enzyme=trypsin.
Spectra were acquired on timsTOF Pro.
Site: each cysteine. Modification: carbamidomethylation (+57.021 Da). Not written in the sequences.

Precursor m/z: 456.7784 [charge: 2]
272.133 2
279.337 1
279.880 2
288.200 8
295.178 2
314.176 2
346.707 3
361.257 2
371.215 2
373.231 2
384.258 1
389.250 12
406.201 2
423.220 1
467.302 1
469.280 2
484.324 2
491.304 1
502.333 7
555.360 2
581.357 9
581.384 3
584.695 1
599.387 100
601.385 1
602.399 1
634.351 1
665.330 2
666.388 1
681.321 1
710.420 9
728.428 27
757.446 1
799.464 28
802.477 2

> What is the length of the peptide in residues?
The peptide is 8 residues long.

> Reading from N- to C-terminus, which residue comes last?
R = arginine.

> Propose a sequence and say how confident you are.
LAEPLTLR (confidence 0.99)

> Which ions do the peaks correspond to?
288.200 = y2, 389.250 = y3, 484.324 = y4-H2O, 502.333 = y4, 599.387 = y5, 710.420 = y6-H2O, 728.428 = y6, 799.464 = y7